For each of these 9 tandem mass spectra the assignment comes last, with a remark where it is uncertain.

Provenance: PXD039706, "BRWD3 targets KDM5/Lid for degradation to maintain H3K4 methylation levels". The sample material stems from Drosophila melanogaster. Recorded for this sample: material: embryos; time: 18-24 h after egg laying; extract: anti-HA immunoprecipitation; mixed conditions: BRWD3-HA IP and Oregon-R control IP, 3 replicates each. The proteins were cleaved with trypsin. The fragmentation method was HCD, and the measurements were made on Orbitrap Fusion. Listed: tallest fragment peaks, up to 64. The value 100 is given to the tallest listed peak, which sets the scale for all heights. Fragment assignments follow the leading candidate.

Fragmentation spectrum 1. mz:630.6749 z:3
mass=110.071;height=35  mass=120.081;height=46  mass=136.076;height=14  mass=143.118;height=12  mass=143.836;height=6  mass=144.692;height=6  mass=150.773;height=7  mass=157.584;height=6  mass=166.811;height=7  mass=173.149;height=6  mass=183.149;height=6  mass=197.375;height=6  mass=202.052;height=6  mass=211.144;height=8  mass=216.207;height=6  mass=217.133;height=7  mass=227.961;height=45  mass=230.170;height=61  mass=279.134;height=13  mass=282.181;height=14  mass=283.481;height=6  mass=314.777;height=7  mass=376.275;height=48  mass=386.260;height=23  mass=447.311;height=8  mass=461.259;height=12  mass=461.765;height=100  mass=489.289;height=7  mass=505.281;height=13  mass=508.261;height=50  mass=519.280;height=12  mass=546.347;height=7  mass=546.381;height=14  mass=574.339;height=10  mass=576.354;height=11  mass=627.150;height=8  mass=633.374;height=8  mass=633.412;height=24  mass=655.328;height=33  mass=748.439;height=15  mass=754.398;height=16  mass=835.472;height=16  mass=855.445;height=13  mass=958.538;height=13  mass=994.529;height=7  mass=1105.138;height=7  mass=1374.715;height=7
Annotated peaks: no assignments
Interpretation: unknown

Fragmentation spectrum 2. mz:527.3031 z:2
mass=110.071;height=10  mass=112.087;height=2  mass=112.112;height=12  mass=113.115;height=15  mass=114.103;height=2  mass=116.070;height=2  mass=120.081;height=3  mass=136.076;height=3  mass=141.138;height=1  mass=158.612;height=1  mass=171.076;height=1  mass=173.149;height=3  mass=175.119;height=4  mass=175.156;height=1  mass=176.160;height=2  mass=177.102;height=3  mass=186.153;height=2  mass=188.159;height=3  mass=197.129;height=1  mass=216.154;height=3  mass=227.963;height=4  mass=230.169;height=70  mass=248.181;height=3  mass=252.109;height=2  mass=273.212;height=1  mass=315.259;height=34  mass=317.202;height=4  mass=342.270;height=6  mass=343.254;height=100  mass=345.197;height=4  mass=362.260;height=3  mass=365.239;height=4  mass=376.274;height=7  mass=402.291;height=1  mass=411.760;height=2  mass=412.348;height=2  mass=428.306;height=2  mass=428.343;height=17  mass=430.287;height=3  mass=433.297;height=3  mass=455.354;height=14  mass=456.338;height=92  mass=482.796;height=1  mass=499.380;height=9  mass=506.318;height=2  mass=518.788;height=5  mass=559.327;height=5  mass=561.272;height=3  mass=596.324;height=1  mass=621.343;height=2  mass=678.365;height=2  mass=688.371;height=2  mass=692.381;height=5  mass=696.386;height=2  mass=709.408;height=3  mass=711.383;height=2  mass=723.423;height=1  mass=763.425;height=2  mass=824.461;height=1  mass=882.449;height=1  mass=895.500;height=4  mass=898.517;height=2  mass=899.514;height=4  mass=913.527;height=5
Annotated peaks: no assignments
Interpretation: no peptide assigned

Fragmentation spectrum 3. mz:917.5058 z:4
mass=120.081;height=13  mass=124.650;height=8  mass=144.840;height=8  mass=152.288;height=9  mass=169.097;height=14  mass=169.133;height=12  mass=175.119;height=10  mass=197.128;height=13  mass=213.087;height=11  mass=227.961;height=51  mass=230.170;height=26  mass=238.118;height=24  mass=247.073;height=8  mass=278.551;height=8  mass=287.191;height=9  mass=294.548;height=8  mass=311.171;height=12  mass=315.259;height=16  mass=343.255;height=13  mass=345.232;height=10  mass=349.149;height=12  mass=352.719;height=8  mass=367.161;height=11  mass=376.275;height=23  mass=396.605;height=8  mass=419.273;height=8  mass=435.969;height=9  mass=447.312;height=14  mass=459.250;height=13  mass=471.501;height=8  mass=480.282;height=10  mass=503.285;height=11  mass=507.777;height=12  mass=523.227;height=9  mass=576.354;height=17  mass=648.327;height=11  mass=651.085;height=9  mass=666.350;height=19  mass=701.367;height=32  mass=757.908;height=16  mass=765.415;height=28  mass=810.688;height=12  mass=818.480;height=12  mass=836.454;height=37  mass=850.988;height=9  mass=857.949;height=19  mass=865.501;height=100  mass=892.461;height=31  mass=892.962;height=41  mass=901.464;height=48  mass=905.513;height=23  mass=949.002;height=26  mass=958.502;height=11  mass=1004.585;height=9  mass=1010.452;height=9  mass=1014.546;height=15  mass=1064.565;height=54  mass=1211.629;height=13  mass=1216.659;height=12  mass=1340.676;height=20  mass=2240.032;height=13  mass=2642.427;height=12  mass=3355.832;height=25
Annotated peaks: no assignments
Interpretation: unknown

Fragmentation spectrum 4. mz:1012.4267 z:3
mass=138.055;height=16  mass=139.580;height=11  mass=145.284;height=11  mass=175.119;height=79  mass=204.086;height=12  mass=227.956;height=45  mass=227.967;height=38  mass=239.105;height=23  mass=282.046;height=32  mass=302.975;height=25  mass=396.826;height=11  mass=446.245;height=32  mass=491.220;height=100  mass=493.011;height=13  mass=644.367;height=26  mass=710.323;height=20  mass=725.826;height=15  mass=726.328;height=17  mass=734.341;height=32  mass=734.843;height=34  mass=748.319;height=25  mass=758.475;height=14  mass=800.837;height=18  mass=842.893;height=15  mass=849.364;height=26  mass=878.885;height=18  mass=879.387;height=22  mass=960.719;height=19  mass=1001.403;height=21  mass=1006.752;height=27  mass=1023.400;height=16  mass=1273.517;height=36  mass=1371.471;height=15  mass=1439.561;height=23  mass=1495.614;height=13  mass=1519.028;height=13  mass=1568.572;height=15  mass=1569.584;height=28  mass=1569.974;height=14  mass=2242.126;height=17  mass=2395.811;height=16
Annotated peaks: no assignments
Interpretation: no reliable match

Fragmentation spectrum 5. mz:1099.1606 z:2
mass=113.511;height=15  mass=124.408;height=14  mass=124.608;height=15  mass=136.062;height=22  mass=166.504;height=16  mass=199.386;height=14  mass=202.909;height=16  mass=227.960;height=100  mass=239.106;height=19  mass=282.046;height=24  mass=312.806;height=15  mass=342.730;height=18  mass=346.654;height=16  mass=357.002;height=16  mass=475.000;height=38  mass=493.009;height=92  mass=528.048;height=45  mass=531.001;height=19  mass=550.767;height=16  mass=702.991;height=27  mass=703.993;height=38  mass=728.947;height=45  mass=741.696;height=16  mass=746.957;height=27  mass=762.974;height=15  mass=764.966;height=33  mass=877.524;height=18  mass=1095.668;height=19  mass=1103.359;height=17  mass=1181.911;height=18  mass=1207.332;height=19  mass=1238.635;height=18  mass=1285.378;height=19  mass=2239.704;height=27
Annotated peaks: no assignments
Interpretation: not identified

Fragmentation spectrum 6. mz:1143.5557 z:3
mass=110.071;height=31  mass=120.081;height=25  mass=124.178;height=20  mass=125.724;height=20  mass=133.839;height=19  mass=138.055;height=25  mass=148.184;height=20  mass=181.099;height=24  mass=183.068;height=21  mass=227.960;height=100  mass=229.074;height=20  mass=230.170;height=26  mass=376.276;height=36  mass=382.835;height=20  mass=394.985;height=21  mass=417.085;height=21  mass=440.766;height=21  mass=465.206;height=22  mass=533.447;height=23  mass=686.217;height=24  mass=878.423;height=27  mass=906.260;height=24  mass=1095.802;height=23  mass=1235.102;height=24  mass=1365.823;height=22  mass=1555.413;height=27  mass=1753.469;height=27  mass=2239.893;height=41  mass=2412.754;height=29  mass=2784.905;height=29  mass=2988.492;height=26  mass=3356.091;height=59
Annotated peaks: no assignments
Interpretation: unknown

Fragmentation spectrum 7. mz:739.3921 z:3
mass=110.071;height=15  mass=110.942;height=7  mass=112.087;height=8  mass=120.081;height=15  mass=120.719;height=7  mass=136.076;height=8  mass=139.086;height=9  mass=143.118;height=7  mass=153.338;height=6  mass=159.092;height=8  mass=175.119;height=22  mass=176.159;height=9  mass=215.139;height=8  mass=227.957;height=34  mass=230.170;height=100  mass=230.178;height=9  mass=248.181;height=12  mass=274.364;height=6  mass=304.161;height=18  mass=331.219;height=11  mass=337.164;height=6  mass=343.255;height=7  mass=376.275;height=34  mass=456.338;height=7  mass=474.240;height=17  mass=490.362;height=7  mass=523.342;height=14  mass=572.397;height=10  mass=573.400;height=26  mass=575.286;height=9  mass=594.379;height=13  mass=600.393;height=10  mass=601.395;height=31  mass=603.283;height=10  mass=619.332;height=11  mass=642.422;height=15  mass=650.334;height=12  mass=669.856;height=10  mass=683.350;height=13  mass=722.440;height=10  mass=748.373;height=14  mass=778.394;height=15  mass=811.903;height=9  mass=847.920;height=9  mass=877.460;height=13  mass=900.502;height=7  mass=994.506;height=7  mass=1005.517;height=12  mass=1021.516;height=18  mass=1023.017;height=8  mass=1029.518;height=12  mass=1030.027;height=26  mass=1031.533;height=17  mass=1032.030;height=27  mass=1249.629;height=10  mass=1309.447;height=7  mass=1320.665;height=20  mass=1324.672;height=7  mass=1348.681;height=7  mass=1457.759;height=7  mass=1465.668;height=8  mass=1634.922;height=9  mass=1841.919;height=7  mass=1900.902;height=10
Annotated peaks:
| m/z | ion |
|---|---|
| 376.275 | y1 |
| 523.342 | y2 |
| 594.379 | y3 |
| 722.440 | y4 |
| 474.240 | b2 |
| 603.283 | b3 |
| 683.350 | b7 2+ |
| 811.903 | b9 2+ |
| 1348.681 | b7-NH3 |
| 331.219 | a1 |
| 575.286 | a3 |
| 120.081 | immonium F |
| 230.170 | tag ion |
Interpretation: [+229.1629]-EDEFK[+229.1629]EEEQAFK[+229.1629] (0.90)
PTMs: a TMT 6/10/11-plex tag on the N-terminus, a TMT 6/10/11-plex tag on K5 and a TMT 6/10/11-plex tag on K12
Explained intensity: 30%
Organism: Drosophila melanogaster

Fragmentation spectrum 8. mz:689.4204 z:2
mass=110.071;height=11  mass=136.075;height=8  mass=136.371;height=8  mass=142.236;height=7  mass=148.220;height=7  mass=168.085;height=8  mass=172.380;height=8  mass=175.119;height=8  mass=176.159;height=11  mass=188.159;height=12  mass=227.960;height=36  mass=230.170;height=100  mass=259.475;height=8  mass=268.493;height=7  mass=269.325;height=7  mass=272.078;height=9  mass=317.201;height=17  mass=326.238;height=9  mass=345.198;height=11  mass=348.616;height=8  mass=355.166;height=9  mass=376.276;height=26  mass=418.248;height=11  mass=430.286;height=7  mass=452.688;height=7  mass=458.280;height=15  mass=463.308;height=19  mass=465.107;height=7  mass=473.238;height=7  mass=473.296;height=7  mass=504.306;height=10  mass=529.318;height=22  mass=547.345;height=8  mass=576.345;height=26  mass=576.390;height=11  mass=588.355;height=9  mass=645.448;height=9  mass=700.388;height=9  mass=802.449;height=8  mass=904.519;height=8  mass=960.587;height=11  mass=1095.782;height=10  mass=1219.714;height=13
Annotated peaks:
| m/z | ion |
|---|---|
| 376.276 | y1 |
| 463.308 | y2 |
| 576.390 | y3 |
| 960.587 | y7 |
| 317.201 | b1 |
| 418.248 | b2 |
| 802.449 | b6 |
| 230.170 | tag ion |
Interpretation: [+229.1629]-STPSTVISK[+229.1629] (0.80) / another sequence or form (0.20)

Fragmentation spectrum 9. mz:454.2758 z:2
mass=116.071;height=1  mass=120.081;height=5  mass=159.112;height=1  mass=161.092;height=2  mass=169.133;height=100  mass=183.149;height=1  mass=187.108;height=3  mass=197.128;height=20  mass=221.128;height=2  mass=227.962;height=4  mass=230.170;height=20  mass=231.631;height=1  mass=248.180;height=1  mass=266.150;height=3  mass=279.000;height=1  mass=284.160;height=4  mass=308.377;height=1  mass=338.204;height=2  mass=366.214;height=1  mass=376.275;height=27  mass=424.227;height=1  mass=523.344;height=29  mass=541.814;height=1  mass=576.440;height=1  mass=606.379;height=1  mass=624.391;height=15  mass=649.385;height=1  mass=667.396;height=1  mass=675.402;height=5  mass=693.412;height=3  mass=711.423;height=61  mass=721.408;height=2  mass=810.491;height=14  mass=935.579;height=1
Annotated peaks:
| m/z | ion |
|---|---|
| 116.071 | y1 |
| 187.108 | y2 |
| 284.160 | y3 |
| 624.391 | b4 |
| 266.150 | y3-H2O |
| 606.379 | b4-H2O |
| 230.170 | tag ion |
Interpretation: [+229.1629]-IPPSPAP (0.25) / [+229.1629]-LPPSPAP (0.25) / another sequence or form (0.50)